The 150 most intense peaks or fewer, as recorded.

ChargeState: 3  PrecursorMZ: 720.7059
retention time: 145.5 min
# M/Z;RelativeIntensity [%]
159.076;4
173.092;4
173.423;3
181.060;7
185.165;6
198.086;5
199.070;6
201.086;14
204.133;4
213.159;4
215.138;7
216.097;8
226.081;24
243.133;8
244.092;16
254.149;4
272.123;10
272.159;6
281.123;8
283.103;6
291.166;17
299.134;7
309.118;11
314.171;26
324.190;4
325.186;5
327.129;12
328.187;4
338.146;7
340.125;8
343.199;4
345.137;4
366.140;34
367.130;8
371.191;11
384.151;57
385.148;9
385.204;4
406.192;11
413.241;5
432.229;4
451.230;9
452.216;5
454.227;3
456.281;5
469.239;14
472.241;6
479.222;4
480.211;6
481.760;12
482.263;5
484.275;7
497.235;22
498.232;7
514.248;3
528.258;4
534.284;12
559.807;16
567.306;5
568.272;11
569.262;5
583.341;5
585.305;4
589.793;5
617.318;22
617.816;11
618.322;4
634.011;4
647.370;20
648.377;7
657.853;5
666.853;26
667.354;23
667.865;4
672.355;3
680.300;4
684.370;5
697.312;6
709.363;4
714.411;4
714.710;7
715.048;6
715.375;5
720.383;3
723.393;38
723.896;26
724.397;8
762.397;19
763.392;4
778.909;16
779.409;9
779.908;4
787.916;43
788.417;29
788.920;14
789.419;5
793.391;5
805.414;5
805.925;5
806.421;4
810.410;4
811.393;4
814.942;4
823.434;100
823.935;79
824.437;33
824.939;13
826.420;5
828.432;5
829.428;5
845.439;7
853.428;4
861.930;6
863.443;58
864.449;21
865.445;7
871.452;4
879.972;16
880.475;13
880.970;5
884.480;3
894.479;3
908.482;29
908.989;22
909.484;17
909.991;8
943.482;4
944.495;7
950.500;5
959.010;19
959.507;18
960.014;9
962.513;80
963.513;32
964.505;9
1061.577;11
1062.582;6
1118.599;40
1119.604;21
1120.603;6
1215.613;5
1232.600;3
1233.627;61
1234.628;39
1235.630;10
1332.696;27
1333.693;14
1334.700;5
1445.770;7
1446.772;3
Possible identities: {"ENTGLAELVDGVVTDLKDSGK": "secure, 99%"}
Modifications: none
Formula: C91H154N24O36
Theoretical neutral mass: 2159.0958 Da
Mass error: +0.1 ppm
Explained intensity: 82%
Cleavages seen: 18 of 20
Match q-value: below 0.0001
From protein: ABC transporter, substrate-binding protein, family 3 (CLOSTASPAR_00467, C0CU18)
Taxon: [Clostridium] asparagiforme
Precursor neutral mass: 2159.096 Da
Order taken from the database: E1-N2, G20-K21
Fragment annotation: 159.076 TG internal, 173.092 AE-CO internal, 185.165 LV-CO internal, 201.086 AE internal, 204.133 y2, 213.159 LV internal, 215.138 EL-CO internal, 216.097 a2, 226.081 b2-H2O, 243.133 EL internal, 244.092 b2, 254.149 TGL-H2O internal, 272.123 VDG internal, 272.159 TGL internal, 291.166 y3, 314.171 LAE internal, 324.190 y6^2, 327.129 b3-H2O, 328.187 LVD internal, 343.199 TGLA internal, 345.137 b3, 371.191 GLAE internal, 384.151 b4-H2O, 385.204 LVDG internal, 406.192 y4, 413.241 AELV internal, 432.229 y8^2, 472.241 DLKD internal, 481.760 y9^2, 482.263 y9^2 isotope, 497.235 b5-H2O, 534.284 y5, 559.807 y11^2, 568.272 b6-H2O, 617.318 y12^2, 617.816 y12^2 isotope, 618.322 y12^2 2nd isotope, 647.370 y6, 648.377 y6 isotope, 657.853 y13-H2O^2, 666.853 y13^2, 667.354 y13^2 isotope, 697.312 b7-H2O, 723.393 y14^2, 723.896 y14^2 isotope, 724.397 y14^2 2nd isotope, 762.397 y7, 778.909 y15-H2O^2, 779.409 y15-H2O^2 isotope, 779.908 y15-H2O^2 2nd isotope, 787.916 y15^2, 788.417 y15^2 isotope, 788.920 y15^2 2nd isotope, 789.419 y15^2 3rd isotope, 823.434 y16^2, 823.935 y16^2 isotope, 824.437 y16^2 2nd isotope, 824.939 y16^2 3rd isotope, 845.439 y8-H2O, 863.443 y8, 864.449 y8 isotope, 865.445 y8 2nd isotope, 871.452 y17-NH3^2, 879.972 y17^2, 880.475 y17^2 isotope, 880.970 y17^2 2nd isotope, 908.482 y18^2, 908.989 y18^2 isotope, 909.484 y18^2 2nd isotope, 909.991 y18^2 3rd isotope, 944.495 y9-H2O, 950.500 y19-NH3^2, 959.010 y19^2, 959.507 y19^2 isotope, 960.014 y19^2 2nd isotope, 962.513 y9, 963.513 y9 isotope, 1061.577 y10, 1062.582 y10 isotope, 1118.599 y11, 1119.604 y11 isotope, 1120.603 y11 2nd isotope, 1215.613 y12-H2O, 1233.627 y12, 1234.628 y12 isotope, 1235.630 y12 2nd isotope, 1332.696 y13, 1333.693 y13 isotope, 1334.700 y13 2nd isotope, 1445.770 y14, 1446.772 y14 isotope

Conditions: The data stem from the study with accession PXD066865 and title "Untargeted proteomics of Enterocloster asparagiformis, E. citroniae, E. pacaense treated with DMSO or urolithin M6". The sample: material: cell lysate; treatment: vehicle (DMSO); time: 4 h. The digestion used trypsin. For these measurements the instrument was Orbitrap Fusion.